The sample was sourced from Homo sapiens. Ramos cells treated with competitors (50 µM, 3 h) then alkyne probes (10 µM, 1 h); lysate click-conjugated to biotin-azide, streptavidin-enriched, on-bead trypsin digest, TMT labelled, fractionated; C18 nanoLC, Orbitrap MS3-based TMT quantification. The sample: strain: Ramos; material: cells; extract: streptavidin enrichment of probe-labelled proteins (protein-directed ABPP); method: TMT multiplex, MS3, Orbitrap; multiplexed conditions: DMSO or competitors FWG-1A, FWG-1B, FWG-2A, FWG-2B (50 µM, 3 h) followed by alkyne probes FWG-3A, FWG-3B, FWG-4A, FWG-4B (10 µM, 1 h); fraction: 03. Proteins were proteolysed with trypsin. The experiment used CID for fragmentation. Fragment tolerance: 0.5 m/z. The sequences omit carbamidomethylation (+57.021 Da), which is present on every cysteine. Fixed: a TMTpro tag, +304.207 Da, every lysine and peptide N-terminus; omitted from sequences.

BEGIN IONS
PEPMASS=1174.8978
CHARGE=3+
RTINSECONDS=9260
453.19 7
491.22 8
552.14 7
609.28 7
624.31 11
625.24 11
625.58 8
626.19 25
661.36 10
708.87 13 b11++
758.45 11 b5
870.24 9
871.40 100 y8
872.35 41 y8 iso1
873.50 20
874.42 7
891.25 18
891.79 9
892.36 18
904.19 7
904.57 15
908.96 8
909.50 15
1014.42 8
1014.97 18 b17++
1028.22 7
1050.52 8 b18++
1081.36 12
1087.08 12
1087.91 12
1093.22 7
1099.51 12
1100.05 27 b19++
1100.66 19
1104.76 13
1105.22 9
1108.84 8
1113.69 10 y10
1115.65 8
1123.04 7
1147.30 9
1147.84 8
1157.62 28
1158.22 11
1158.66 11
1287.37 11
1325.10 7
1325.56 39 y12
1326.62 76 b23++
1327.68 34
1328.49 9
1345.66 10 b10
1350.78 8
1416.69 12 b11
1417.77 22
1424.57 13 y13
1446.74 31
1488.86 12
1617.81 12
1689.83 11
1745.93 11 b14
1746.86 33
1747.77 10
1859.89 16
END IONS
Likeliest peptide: LGLGIDEDEVAAEEPNAAVPDEIPPLEGDED (prob. 90%)
PTMs: only the fixed ones; Calculated mass: 3521.6746 Da; Mass error: -0.8 ppm; Matched intensity: 38%; Measured neutral mass: 3521.672 Da; Stretches of unproven order: L1-I5, D6-V10, A12-E14, P15-A17, P20-D21, E22-I23, P24-D31